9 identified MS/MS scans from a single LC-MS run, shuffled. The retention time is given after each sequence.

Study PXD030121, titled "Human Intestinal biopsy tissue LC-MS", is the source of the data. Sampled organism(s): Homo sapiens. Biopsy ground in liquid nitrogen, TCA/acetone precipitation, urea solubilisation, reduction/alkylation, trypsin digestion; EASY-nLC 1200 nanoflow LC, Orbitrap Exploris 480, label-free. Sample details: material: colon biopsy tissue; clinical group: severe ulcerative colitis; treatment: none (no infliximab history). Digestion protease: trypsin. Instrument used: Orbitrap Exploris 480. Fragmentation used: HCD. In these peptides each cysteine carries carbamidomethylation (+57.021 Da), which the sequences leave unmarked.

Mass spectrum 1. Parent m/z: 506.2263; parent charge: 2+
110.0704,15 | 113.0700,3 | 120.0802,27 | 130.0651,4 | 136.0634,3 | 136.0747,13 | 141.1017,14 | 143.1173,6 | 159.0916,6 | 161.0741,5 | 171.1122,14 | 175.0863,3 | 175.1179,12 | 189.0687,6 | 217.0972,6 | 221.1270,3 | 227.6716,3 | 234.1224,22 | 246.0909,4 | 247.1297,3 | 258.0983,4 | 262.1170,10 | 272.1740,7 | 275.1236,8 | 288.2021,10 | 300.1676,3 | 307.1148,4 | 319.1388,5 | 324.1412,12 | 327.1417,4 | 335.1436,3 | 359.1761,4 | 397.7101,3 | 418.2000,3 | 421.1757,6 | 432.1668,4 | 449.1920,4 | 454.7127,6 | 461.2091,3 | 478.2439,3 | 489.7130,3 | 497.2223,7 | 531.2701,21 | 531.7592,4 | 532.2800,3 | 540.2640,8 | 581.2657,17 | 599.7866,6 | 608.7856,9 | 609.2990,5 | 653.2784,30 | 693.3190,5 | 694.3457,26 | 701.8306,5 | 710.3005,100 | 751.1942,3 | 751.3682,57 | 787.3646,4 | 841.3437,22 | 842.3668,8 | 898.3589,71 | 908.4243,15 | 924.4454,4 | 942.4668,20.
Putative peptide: LGMGFGNCR
ID confidence: 0.99
Alternatives: none in contention
Peak labels: 710.3005 is y6+, 898.3589 is y8+, 653.2784 is y5+, 120.0802 is immonium F, 841.3437 is y7+, 171.1122 is b2+, 175.1179 is y1+, 497.2223 is p-H2O++, 189.0687 is int(GM), 421.1757 is y7++, 143.1173 is a2+, 161.0741 is int(GM-CO), 327.1417 is y5++, 246.0909 is int(GMG), 359.1761 is b4+, 449.1920 is y3+, 432.1668 is y3-NH3+, 335.1436 is y2+
Likely co-fragmented peptide: NFGLYNER, 2+, precursor 506.74. Ions: 262.1170 is b2+, 319.1388 is b3+, 418.2000 is y3+, 581.2657 is y4+, 694.3457 is y5+, 751.3682 is y6+
Recorded at 27.4 min

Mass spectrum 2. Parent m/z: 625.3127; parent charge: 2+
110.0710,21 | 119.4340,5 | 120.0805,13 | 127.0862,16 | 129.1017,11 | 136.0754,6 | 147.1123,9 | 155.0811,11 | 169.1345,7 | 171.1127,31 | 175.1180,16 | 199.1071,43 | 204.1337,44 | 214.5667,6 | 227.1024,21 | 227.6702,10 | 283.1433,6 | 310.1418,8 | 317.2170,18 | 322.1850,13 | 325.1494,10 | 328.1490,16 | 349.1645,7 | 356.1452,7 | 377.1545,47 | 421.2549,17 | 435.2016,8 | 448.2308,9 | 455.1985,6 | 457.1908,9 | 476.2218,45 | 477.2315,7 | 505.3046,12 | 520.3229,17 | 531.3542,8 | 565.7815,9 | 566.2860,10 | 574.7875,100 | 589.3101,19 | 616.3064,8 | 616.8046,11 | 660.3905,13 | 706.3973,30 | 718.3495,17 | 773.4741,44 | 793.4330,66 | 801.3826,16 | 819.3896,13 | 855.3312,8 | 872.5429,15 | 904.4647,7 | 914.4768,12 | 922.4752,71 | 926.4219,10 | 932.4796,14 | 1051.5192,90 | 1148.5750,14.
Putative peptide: TPEESWVVFR
ID confidence: 0.99
Alternatives: none in contention
Peak labels: 574.7875 is y9++, 1051.5192 is y8+, 922.4752 is y7+, 793.4330 is y6+, 199.1071 is b2+, 171.1127 is a2+, 706.3973 is y5+, 227.1024 is int(PE), 421.2549 is y3+, 520.3229 is y4+, 328.1490 is b3+, 175.1180 is y1+, 1148.5750 is y9+, 120.0805 is immonium F, 322.1850 is y2+, 616.8046 is p-NH3++, 566.2860 is y9-H2O++ iso1, 457.1908 is b4+, 565.7815 is y9-H2O++, 616.3064 is p-H2O++, 310.1418 is b3-H2O+, 356.1452 is int(PEE), 904.4647 is y7-H2O+
Recorded at 57.2 min

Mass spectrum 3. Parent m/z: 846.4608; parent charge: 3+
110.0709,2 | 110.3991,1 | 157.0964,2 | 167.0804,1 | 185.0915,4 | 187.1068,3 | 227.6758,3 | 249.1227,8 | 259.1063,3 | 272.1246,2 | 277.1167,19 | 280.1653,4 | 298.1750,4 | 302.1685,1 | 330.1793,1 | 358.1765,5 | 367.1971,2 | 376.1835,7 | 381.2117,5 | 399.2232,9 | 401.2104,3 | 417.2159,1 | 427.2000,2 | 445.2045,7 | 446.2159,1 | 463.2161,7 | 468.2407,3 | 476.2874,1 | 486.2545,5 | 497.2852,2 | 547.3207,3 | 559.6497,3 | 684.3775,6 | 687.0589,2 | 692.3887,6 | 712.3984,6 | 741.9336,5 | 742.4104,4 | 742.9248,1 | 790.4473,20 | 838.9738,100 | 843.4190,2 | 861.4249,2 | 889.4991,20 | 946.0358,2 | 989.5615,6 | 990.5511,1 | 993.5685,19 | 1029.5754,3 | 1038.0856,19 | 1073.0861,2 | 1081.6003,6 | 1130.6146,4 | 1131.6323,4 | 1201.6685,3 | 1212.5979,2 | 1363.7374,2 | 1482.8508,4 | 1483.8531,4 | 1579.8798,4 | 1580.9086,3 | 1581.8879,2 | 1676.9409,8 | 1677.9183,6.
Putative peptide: EFVSPSLTPPPAIAHPALPTIPER
ID confidence: 0.99
Alternatives: none in contention
Peak labels: 838.9738 is y16++, 790.4473 is y15++, 889.4991 is y17++, 277.1167 is b2+, 1038.0856 is y20++, 993.5685 is y9+, 399.2232 is int(PSLT), 249.1227 is a2+, 1676.9409 is y16+, 376.1835 is b3+, 445.2045 is b4-H2O+, 463.2161 is b4+, 1081.6003 is y21++, 712.3984 is y6+, 989.5615 is y19++, 358.1765 is b3-H2O+, 741.9336 is y14++, 298.1750 is int(PSL), 1130.6146 is y10+, 185.0915 is int(SP), 1579.8798 is y15+, 280.1653 is int(PSL-H2O), 1483.8531 is y14+ iso1, 1482.8508 is y14+, 259.1063 is b2-H2O+, 547.3207 is int(PPPAIA), 187.1068 is int(VS), 1201.6685 is y11+, 401.2104 is y3+, 1029.5754 is y20-NH3++, 497.2852 is y9++, 843.4190 is b8-H2O+, 946.0358 is y18++, 861.4249 is b8+, 157.0964 is int(SP-CO), 110.0709 is immonium H, 272.1246 is int(SPS), 1073.0861 is y21-NH3++, 476.2874 is int(PPPAI), 302.1685 is int(SLT), 167.0804 is int(SP-H2O)
Recorded at 76.7 min

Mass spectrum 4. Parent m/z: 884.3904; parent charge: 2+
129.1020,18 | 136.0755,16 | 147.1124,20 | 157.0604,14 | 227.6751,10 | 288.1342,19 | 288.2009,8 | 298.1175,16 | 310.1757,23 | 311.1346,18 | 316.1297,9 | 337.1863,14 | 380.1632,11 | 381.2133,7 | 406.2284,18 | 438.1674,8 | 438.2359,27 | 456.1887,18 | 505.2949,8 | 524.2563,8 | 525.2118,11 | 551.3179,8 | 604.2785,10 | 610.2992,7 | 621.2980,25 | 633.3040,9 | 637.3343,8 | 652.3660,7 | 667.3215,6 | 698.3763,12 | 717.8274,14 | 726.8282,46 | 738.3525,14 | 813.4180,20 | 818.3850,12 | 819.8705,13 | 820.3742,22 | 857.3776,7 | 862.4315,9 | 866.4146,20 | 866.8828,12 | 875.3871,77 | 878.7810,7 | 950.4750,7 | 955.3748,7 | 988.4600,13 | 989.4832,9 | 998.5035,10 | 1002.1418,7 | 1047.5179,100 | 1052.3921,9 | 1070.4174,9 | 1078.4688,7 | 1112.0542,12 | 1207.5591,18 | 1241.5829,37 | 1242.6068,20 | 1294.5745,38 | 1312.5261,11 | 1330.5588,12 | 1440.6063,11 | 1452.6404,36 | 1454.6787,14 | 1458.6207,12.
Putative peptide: EWGTSCPHDFLGAYK
ID confidence: 0.99
Alternatives: none in contention
Peak labels: 1047.5179 is y9+, 875.3871 is p-H2O++, 726.8282 is y13++, 1294.5745 is y11+, 1452.6404 is y13+, 438.2359 is y4+, 310.1757 is y2+, 820.3742 is y14++ iso1, 813.4180 is y7+, 147.1124 is y1+, 288.1342 is a2+, 1207.5591 is y10+, 129.1020 is y1-H2O+, 456.1887 is b4-H2O+, 136.0755 is immonium Y, 298.1175 is b2-H2O+, 717.8274 is y13-H2O++, 819.8705 is y14++, 1330.5588 is b11+, 698.3763 is y6+, 1458.6207 is b13+, 1312.5261 is b11-H2O+, 1440.6063 is b13-H2O+, 604.2785 is y10++, 1052.3921 is b9-H2O+, 316.1297 is b2+, 1070.4174 is b9+, 551.3179 is y5+, 524.2563 is y9++, 610.2992 is int(PHDFL), 381.2133 is y3+, 950.4750 is y8+, 955.3748 is b8+, 667.3215 is int(PHDFLG)
Recorded at 46.5 min

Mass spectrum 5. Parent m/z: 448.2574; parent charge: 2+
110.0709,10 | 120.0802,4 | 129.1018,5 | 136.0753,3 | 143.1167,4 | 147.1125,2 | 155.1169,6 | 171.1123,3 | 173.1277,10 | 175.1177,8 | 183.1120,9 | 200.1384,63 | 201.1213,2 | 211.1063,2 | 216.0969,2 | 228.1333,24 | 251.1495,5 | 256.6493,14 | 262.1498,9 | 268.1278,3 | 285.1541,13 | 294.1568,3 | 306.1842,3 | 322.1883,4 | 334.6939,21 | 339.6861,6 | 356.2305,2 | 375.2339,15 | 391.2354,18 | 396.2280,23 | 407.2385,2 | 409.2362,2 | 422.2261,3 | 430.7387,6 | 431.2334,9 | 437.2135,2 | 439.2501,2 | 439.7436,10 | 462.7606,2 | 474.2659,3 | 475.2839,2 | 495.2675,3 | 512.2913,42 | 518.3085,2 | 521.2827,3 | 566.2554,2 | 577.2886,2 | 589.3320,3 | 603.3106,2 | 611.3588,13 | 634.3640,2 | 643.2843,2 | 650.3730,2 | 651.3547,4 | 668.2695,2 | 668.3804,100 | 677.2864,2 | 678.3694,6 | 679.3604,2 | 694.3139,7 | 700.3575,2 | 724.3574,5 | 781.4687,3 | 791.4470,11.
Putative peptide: NLGVHISR
ID confidence: 0.99
Alternatives: none in contention
Peak labels: 668.3804 is y6+, 200.1384 is a2+, 512.2913 is y4+, 228.1333 is b2+, 334.6939 is y6++, 391.2354 is y7++, 375.2339 is y3+, 256.6493 is y4++, 611.3588 is y5+, 285.1541 is b3+, 110.0709 is immonium H, 439.7436 is p-NH3++, 173.1277 is int(IS-CO), 262.1498 is y2+, 183.1120 is int(IS-H2O), 175.1177 is y1+, 251.1495 is int(HI), 143.1167 is int(LG-CO), 651.3547 is y6-NH3+, 306.1842 is y5++, 781.4687 is y7+, 294.1568 is int(GVH), 521.2827 is b5+, 268.1278 is b3-NH3+, 171.1123 is int(LG), 495.2675 is y4-NH3+, 439.2501 is p-H2O++, 407.2385 is int(LGVH), 650.3730 is y6-H2O+, 634.3640 is b6+, 211.1063 is b2-NH3+, 201.1213 is int(IS)
Recorded at 15.3 min

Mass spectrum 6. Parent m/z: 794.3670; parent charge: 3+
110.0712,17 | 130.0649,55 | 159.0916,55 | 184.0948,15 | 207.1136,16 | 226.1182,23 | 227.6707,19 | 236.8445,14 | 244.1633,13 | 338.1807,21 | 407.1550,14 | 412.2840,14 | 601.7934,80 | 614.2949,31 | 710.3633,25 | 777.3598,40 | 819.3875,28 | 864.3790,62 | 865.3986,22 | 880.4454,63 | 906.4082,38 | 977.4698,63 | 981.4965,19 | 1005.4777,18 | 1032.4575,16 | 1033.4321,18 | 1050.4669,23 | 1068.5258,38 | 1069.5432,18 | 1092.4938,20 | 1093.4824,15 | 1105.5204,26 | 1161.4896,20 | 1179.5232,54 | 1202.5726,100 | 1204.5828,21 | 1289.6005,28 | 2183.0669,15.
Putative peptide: LNEHPSNNWSPQLSYFEYR
ID confidence: 0.99
Alternatives: none in contention
Peak labels: 1202.5726 is y9+, 601.7934 is y9++, 977.4698 is y7+, 864.3790 is y6+, 159.0916 is immonium W, 1179.5232 is b10+, 777.3598 is y5+, 906.4082 is b8+, 614.2949 is y4+, 1289.6005 is y10+, 1105.5204 is y8+, 226.1182 is int(PQ), 338.1807 is y2+, 1161.4896 is b10-H2O+, 1092.4938 is b9+, 110.0712 is immonium H
Recorded at 59.2 min

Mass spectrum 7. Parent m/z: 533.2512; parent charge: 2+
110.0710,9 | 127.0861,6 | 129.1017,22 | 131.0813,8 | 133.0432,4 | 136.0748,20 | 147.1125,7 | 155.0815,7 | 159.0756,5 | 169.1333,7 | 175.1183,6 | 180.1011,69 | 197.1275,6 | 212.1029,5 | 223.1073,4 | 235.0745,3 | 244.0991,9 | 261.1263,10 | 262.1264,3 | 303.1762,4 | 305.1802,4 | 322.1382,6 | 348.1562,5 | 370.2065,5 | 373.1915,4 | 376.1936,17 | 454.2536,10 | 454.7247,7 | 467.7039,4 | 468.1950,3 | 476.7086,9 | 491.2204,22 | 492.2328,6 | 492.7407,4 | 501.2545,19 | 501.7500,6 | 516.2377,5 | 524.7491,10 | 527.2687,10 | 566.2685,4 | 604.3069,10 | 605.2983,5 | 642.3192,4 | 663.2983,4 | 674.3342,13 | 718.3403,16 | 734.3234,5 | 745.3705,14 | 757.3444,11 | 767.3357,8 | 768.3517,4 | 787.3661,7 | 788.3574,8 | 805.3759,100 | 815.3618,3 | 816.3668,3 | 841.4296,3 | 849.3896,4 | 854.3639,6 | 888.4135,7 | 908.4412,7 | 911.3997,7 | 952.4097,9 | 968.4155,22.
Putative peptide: LM[Oxidation]SNLDSNR
ID confidence: 0.99
Alternatives: none in contention
Peak labels: 805.3759 is y7+, 491.2204 is y4+, 501.2545 is p-CH4SO++, 376.1936 is y3+, 718.3403 is y6+, 604.3069 is y5+, 261.1263 is b2+, 952.4097 is y8+, 476.7086 is y8++, 788.3574 is y7-NH3+, 888.4135 is y8-CH4SO+, 787.3661 is y7-H2O+, 175.1183 is y1+, 197.1275 is b2-CH4SO+, 348.1562 is b3+, 467.7039 is y8-H2O++, 468.1950 is y8-NH3++
Recorded at 8.4 min

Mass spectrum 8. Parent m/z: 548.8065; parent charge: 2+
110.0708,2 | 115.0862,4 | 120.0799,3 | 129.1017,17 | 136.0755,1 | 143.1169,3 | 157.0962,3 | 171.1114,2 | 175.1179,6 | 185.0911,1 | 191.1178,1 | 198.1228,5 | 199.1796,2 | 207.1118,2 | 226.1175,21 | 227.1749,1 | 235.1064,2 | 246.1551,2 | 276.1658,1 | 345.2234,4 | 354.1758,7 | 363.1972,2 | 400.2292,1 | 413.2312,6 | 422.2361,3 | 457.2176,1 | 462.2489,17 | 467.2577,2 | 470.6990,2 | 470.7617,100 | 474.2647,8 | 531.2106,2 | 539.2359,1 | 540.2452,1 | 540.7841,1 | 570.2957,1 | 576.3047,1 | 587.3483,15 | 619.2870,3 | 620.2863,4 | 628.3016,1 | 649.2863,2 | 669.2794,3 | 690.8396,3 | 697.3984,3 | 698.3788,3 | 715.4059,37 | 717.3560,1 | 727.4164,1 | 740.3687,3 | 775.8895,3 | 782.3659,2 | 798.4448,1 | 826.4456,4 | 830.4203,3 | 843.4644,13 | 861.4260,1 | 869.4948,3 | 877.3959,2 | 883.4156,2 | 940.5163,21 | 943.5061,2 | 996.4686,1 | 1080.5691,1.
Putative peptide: GVPQQIEVAR
ID confidence: 0.99
Alternatives: none in contention
Peak labels: 470.7617 is y8++, 715.4059 is y6+, 940.5163 is y8+, 226.1175 is int(PQ), 129.1017 is a2+, 462.2489 is y8-NH3++, 587.3483 is y5+, 843.4644 is y7+, 474.2647 is y4+, 354.1758 is int(PQQ), 413.2312 is y7-H2O++, 175.1179 is y1+, 198.1228 is int(PQ-CO), 826.4456 is y7-NH3+, 345.2234 is y3+, 157.0962 is b2+, 698.3788 is y6-NH3+, 697.3984 is y6-H2O+, 422.2361 is y7++, 143.1169 is int(VA-CO), 171.1114 is int(VA), 246.1551 is y2+, 467.2577 is int(PQQI)
Recorded at 24.1 min

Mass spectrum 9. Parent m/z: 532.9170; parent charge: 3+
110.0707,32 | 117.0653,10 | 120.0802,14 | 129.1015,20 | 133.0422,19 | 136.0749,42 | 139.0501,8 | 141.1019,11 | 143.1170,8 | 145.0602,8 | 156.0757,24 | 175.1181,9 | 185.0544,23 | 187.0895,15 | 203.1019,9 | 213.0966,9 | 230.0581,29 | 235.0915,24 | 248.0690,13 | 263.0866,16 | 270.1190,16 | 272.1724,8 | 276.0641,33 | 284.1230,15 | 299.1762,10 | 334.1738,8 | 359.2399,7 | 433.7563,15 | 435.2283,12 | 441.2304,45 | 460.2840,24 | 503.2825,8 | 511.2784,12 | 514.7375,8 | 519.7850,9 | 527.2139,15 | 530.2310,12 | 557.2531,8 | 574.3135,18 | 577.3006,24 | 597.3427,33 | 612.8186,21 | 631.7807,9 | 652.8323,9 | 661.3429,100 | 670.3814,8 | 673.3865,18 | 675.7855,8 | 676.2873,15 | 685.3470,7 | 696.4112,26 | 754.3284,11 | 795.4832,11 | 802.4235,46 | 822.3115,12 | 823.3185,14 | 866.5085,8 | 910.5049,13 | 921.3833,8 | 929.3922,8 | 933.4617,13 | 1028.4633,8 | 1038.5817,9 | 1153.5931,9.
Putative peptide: CDPADQDVVHTALR
ID confidence: 0.99
Alternatives: none in contention
Peak labels: 661.3429 is y12++, 441.2304 is y12+++, 276.0641 is b2+, 597.3427 is y5+, 110.0707 is immonium H, 696.4112 is y6+, 460.2840 is y4+, 577.3006 is y10++, 612.8186 is y11++, 133.0422 is a1+, 284.1230 is int(DPA), 910.5049 is y8+, 248.0690 is a2+, 511.2784 is y9-NH3++, 795.4832 is y7+, 299.1762 is y5++, 1153.5931 is y10+, 652.8323 is y12-NH3++, 175.1181 is y1+, 519.7850 is y9++, 1038.5817 is y9+, 359.2399 is y3+
Likely co-fragmented peptide: MMEVAAADVK, 2+, precursor 532.76. Ions: 263.0866 is b2+, 503.2825 is y5+, 574.3135 is y6+, 673.3865 is y7+, 802.4235 is y8+
Recorded at 26.9 min